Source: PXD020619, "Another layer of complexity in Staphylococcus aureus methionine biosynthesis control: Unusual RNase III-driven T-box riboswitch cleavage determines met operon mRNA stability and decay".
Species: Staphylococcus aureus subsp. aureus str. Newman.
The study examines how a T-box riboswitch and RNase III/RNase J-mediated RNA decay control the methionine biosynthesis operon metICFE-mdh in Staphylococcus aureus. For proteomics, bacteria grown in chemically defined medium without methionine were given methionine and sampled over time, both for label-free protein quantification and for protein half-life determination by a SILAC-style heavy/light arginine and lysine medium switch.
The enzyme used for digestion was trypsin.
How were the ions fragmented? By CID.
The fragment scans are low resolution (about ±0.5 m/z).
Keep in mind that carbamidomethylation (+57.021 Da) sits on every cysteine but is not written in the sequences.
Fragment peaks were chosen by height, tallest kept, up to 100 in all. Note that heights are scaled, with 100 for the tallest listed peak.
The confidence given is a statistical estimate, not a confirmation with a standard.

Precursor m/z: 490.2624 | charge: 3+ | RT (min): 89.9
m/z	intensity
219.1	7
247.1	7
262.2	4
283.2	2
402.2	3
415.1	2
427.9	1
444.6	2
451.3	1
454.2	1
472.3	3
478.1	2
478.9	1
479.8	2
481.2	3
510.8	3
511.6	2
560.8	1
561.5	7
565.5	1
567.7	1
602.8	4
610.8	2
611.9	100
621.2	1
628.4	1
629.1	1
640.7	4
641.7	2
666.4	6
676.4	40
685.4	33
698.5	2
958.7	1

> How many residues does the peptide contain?
A total of 11 residues.

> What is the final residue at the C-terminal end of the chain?
Lysine, symbol K.

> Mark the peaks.
mz,ion
561.5,y8++
611.9,y9++ +T
685.4,y10++ +F
247.1,b2+ +VF
602.8,y9-H2O++
676.4,y10-H2O++
219.1,a2+

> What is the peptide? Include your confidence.
VFTYFLDEYK(+8.01)K(+8.01)
Probability correct: 99%
Next best: none in contention

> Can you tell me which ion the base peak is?
The peak at m/z 611.9 is the ion y9++, which here means the last 9 residues (TYFLDEYKK), charge 2+.

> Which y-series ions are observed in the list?
y8, y9 and y10.